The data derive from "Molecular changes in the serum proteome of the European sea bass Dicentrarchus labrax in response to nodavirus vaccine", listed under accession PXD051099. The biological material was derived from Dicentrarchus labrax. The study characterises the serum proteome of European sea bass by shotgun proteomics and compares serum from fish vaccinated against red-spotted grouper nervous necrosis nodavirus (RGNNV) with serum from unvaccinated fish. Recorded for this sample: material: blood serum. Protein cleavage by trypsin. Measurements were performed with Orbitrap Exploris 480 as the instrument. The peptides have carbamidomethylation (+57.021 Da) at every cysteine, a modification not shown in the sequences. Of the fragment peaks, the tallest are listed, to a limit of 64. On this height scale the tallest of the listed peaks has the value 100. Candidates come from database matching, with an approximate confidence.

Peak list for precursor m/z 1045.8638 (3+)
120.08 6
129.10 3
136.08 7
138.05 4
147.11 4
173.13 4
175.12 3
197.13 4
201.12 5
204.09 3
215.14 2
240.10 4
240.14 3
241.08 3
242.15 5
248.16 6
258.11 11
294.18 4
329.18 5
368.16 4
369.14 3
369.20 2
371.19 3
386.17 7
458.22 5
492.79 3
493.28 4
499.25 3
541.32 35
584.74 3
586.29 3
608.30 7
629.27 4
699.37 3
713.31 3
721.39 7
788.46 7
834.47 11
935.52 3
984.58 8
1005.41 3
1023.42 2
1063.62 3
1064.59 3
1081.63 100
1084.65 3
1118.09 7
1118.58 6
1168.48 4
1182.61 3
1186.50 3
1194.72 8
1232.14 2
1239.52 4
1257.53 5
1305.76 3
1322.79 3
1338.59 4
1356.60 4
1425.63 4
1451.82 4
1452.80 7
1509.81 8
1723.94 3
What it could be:
- LTESADM(+15.99)ASTYAVSLQEQLPPVAQDLITK - 90%
Chemical formula: C136H223N33O49S
Calculated monoisotopic mass: 3134.5693 Da
Explained intensity: 73%
Cleavages seen: 12 of 28
Protein: Apolipoprotein A-IV (A0A8C4DD04)
Residues: 98-126
Organism: Dicentrarchus labrax
Neutral mass: 3134.570 Da
Fragment annotation: y(1)-H2O (129.10), Y immonium (136.08), y(1) (147.11), int SL-CO (173.13), b(2)-H2O (197.13), int SL (201.12), b(2) (215.14), int QE-H2O (240.10), int LQ (242.15), y(2) (248.16), int QE (258.11), int PPV (294.18), int SLQ (329.18), int QEQ-H2O (368.16), int LQE (371.19), int QEQ (386.17), int SLQE (458.22), y(9)^2+ (492.79), int LQEQ (499.25), y(10)^2+ (541.32), int PPVAQD (608.30), y(7) (788.46), y(9) (984.58), b(10)-H2O (1005.41), b(10) (1023.42), y(10)-H2O (1063.62), y(10)-NH3 (1064.59), y(10) (1081.63), b(11)-H2O (1168.48), b(11) (1186.50), y(11) (1194.72), b(12)-H2O (1239.52), b(12) (1257.53), y(12)-NH3 (1305.76), b(13)-H2O (1338.59), b(13) (1356.60), b(14)-H2O (1425.63), y(13) (1451.82)